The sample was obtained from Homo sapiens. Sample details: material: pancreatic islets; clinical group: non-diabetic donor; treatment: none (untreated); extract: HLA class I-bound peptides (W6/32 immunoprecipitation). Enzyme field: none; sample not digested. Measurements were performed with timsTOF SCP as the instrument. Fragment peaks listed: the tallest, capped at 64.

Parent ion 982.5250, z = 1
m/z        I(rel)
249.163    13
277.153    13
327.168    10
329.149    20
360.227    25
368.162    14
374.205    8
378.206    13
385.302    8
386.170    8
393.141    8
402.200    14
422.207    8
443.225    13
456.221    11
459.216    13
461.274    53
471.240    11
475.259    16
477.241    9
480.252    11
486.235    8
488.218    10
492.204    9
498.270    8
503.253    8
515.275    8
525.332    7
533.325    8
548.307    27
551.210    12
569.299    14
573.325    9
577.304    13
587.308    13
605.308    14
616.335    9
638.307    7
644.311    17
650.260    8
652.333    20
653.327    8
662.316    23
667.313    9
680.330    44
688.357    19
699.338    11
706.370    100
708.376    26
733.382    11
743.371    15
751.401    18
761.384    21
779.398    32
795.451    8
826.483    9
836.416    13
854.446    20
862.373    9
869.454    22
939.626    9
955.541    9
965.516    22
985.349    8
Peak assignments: y4 at 360.23 | y5 at 461.27 | y6 at 548.31 | y8 at 706.37 | y9 at 869.45 | b2 at 277.15 | b3 at 378.21 | b7 at 680.33 | b8 at 779.40 | b9 at 836.42 | y7-H2O at 587.31 | y8-H2O at 688.36 | b7-H2O at 662.32 | b8-H2O at 761.38 | a2 at 249.16 | a7 at 652.33 | a8 at 751.40 | p-NH3 at 965.52 | a7 isotope at 653.33
First choice: LYTGSTGVGK - 99%
Mods: none
Molecular formula: C43H71N11O15
Error: +4.7 ppm
Intensity explained: 50%
Bond coverage: 9 of 9
Protein match: Aldehyde dehydrogenase, dimeric NADP-preferring (ALDH3A1, P30838)
Protein's organism: Homo sapiens
Observed mass: 981.518 Da